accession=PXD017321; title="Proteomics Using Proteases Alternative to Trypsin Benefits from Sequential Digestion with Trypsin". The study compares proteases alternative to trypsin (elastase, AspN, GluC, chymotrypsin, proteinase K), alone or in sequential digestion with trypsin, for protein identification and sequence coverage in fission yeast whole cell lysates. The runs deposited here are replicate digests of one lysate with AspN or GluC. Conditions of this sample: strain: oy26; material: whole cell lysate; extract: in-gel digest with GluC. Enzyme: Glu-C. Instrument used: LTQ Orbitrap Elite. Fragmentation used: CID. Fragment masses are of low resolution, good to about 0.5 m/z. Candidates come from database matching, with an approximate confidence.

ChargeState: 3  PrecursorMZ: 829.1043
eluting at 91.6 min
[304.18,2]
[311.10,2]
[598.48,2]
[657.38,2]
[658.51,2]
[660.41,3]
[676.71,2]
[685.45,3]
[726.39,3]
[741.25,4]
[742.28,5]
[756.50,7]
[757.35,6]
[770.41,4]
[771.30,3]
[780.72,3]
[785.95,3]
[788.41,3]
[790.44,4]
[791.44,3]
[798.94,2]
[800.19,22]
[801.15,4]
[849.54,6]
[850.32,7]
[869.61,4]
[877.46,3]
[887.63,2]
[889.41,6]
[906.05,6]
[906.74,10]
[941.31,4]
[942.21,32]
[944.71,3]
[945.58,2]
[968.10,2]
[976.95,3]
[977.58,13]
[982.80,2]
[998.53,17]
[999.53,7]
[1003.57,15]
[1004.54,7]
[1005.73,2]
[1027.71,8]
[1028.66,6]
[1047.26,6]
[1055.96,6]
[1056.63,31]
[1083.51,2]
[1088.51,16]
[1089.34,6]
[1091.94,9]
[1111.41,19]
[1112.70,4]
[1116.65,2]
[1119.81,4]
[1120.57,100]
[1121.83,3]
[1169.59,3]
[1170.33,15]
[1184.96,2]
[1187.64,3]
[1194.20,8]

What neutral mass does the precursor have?
2484.291 Da, which is the difference m/z − 1.00728 multiplied by 3.

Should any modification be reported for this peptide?
No.

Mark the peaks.
304.18,b3
311.10,y2
657.38,b8-H2O
726.39,y6
756.50,y13²⁺
770.41,b9-H2O
771.30,b9-H2O isotope
788.41,b9
798.94,b17²⁺
800.19,y14²⁺
849.54,y15²⁺
887.63,b10
889.41,y7
906.05,y16²⁺
944.71,b19²⁺
1003.57,y8
1004.54,y8 isotope
1027.71,y19²⁺
1088.51,b22²⁺
1091.94,y21²⁺
1111.41,y22-H2O²⁺ or y22-NH3²⁺
1116.65,y9
1120.57,y22²⁺
1187.64,y10

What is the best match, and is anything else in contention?
VFGAGTAALVSPVKAINYKGTEYE (high, 99%)

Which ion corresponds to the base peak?
m/z 1120.57 is identified as y22²⁺, representing the last 22 residues (GAGTAALVSPVKAINYKGTEYE), charge 2+.